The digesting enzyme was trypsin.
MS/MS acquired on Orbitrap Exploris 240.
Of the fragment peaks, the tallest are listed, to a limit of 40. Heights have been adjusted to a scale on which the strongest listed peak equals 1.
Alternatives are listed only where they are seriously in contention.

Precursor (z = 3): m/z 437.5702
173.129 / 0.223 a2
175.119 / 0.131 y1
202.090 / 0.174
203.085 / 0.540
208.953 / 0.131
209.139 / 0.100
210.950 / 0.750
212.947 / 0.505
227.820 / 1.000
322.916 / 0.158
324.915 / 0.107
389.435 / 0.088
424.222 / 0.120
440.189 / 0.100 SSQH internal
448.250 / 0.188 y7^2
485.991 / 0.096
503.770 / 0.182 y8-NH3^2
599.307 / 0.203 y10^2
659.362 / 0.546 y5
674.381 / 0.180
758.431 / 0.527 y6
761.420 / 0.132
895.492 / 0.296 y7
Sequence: ISSQHVANWLR
Probability correct: 99%
Modified residues: none
Precursor error: -0.3 ppm
Matched intensity: 37%
Bond coverage: 5 of 10
Precursor neutral mass: 1309.689 Da